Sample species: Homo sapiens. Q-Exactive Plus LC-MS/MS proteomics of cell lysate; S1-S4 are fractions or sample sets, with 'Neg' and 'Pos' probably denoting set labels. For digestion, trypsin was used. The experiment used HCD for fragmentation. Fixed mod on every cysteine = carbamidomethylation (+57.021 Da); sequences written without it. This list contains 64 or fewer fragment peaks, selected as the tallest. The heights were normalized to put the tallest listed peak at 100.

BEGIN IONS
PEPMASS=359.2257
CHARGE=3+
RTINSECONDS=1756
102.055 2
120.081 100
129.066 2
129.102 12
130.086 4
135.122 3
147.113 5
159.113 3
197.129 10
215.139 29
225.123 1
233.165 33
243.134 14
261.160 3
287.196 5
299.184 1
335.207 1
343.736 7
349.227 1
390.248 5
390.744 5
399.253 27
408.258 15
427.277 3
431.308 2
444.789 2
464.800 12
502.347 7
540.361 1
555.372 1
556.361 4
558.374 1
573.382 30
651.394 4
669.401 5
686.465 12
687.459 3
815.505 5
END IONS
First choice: FIEIAARKK [99%]
Modified residues: none
Molecular formula: C50H86N14O12
Monoisotopic mass: 1074.6550 Da
Source protein: Heterogeneous nuclear ribonucleoprotein U (HNRNPU, Q00839)
Protein positions: 566-574
Species: Homo sapiens
Precursor neutral mass: 1074.655 Da
Order not fixed by the main ion series: R7-K8
Peak labels:
y1	147.113
y3	431.308
y4	502.347
y5	573.382
y5++	287.196
y6	686.465
y6++	343.736
y7	815.505
y7++	408.258
y8++	464.800
b2	261.160
y1-H2O	129.102
y1-NH3	130.086
y5-NH3	556.361
y7-H2O++	399.253
a2	233.165
int IE-CO	215.139
int IE-H2O	225.123
int IE	243.134
int AAR	299.184
int AARK	427.277
imm(E)	102.055
imm(F)	120.081